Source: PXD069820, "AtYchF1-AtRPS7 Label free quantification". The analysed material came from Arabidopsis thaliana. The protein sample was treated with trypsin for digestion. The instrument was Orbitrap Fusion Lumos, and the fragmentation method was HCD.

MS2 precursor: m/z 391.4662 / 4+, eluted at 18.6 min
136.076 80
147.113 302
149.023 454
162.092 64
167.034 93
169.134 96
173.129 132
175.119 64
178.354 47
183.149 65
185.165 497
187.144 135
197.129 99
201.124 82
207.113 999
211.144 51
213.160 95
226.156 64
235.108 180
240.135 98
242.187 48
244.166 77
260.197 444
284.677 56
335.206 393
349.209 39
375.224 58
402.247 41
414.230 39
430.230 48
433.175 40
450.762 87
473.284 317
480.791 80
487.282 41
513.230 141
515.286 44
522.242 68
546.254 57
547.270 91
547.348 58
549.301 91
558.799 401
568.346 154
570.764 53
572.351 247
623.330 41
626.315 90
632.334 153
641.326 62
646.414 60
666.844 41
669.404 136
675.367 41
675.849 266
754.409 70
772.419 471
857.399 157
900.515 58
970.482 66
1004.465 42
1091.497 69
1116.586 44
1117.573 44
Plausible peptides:
1. VISFSEKPKGDDLK | confident
Modified residues: none
Formula: C70H115N17O23
Precursor error: +0.3 ppm
Share of listed intensity explained: 39%
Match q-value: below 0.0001
Observed mass: 1561.836 Da
Residues whose order the peaks leave open: V1-I2, G10-D11
Peak labels:
136.076 80 unassigned
147.113 302 y1
149.023 454 unassigned
162.092 64 unassigned
167.034 93 unassigned
169.134 96 unassigned
173.129 132 unassigned
175.119 64 unassigned
178.354 47 unassigned
183.149 65 unassigned
185.165 497 a2
187.144 135 unassigned
197.129 99 unassigned
201.124 82 unassigned
207.113 999 unassigned
211.144 51 unassigned
213.160 95 b2
226.156 64 unassigned
235.108 180 unassigned
240.135 98 unassigned
242.187 48 y2-H2O
244.166 77 unassigned
260.197 444 y2
284.677 56 unassigned
335.206 393 unassigned
349.209 39 unassigned
375.224 58 y3
402.247 41 unassigned
414.230 39 unassigned
430.230 48 unassigned
433.175 40 unassigned
450.762 87 y8 2+
473.284 317 unassigned
480.791 80 unassigned
487.282 41 unassigned
513.230 141 internal PKGDD
515.286 44 y9 2+
522.242 68 unassigned
546.254 57 unassigned
547.270 91 y5
547.348 58 unassigned
549.301 91 unassigned
558.799 401 y10 2+
568.346 154 unassigned
570.764 53 unassigned
572.351 247 unassigned
623.330 41 y11-H2O 2+
626.315 90 internal PKGDDL
632.334 153 y11 2+
641.326 62 unassigned
646.414 60 unassigned
666.844 41 y12-H2O 2+
669.404 136 unassigned
675.367 41 y6
675.849 266 y12 2+
754.409 70 y7-H2O
772.419 471 y7
857.399 157 unassigned
900.515 58 y8
970.482 66 unassigned
1004.465 42 unassigned
1091.497 69 unassigned
1116.586 44 y10
1117.573 44 unassigned